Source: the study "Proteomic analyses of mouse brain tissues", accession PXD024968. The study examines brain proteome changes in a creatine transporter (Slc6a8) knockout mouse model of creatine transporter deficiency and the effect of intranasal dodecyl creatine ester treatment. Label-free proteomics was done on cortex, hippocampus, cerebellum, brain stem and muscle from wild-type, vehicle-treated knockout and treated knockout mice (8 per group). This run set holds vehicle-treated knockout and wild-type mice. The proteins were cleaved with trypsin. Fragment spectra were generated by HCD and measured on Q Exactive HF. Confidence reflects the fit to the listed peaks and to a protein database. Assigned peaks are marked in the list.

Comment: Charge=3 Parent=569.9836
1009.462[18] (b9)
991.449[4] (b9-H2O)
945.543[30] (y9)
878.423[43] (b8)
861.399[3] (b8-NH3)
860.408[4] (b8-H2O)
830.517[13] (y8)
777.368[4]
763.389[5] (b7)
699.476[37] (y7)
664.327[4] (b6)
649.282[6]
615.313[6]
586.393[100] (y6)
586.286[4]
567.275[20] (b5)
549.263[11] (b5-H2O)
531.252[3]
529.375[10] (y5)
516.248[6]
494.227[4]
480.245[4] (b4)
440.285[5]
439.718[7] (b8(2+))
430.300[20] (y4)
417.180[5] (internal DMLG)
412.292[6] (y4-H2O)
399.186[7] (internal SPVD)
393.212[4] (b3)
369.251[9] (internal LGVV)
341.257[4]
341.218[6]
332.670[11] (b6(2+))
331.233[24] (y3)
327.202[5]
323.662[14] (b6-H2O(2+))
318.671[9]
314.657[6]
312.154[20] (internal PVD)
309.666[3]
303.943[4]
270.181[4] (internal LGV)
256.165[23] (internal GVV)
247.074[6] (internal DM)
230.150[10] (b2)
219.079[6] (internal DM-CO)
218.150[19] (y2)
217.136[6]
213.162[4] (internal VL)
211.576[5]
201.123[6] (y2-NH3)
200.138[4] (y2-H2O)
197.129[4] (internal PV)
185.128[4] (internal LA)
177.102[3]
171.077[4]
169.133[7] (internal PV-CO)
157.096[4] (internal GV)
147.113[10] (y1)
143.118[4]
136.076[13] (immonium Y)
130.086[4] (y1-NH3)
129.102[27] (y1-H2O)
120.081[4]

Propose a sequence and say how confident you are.
TKYSSPVDMLGVVLAK
Probability: 0.99